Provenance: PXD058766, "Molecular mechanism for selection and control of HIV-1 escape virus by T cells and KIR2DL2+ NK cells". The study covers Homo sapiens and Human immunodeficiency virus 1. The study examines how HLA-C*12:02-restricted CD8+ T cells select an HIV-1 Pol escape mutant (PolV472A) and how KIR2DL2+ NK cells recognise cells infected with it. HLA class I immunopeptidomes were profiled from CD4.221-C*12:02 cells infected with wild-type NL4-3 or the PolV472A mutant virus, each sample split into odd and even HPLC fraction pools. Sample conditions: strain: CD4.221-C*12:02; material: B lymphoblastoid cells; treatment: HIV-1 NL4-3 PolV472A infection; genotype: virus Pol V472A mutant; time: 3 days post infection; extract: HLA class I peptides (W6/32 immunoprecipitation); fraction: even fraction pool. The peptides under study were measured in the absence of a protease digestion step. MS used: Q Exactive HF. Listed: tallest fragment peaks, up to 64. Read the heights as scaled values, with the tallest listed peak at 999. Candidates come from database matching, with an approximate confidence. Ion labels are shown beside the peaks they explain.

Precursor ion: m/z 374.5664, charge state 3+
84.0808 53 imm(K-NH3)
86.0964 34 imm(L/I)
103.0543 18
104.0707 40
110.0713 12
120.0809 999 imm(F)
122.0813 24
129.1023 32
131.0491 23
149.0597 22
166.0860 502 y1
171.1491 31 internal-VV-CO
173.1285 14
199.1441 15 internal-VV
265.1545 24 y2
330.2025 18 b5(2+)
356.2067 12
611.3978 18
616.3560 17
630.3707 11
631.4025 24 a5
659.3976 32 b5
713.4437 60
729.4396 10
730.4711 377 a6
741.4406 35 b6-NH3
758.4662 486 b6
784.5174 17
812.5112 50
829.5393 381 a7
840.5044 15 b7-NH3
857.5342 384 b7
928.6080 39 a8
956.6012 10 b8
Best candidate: KIRNFVVVF (secure)
PTMs: none
Chemical formula: C55H88N14O11
Mass error: +1.5 ppm
Bonds covered: 4 of 8
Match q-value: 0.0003
Protein match: Interferon-induced helicase C domain-containing protein 1 (IFIH1, Q9BYX4)
Order taken from the database: K1-F5